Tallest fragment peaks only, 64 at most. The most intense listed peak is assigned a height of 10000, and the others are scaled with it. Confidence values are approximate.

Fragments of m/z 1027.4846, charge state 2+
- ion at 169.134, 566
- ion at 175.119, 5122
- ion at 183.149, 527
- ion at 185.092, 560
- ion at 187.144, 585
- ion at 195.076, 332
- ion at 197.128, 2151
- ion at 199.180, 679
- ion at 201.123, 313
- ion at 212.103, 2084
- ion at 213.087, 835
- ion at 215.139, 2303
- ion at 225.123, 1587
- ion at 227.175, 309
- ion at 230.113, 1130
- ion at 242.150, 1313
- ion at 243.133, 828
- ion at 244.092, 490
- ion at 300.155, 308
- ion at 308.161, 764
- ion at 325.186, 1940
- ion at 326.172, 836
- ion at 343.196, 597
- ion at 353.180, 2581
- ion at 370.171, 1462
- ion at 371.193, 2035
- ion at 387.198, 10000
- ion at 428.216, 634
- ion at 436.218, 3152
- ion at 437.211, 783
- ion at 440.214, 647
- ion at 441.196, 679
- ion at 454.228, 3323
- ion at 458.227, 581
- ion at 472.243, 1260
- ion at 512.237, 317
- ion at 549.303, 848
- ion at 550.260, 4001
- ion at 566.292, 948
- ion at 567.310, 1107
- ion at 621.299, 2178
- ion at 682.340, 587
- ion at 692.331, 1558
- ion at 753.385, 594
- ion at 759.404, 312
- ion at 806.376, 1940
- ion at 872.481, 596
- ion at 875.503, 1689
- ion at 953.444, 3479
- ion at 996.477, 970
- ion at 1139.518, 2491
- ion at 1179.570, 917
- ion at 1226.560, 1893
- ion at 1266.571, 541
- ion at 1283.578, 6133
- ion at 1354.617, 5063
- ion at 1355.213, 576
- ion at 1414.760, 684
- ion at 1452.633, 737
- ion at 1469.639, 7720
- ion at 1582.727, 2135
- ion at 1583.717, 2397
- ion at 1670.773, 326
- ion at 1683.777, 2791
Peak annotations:
175.119  y1
185.092  int(PD-CO)
212.103  int(QT-H2O)
213.087  int(PD)
215.139  a2
225.123  b2-H2O
230.113  int(QT)
242.150  int(LQ)
243.133  b2
244.092  int(DAG)
300.155  int(LDA)
343.196  a3
353.180  b3-H2O
370.171  y3-NH3
371.193  b3
387.198  y3
454.228  b4-H2O
458.227  int(QTLD)
472.243  b4
550.260  y4
567.310  b5-H2O
621.299  y5
682.340  b6-H2O
692.331  y6
753.385  b7-H2O
806.376  y7
953.444  y8
1139.518  y9
1226.560  y10
1283.578  y11
1354.617  y12
1469.639  y13
1582.727  y14
1583.717  y14 M+1
1683.777  y15
Likeliest peptide: ELQTLDAGSWFNAAYPDR (very high)
Formula: C92H132N24O30; Calculated mass: 2052.9541 Da; Error: +0.3 ppm; Bond coverage: 15 of 17; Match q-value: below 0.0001; Precursor neutral mass: 2052.955 Da

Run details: Proteolytic enzyme: trypsin. Data were collected on Q Exactive.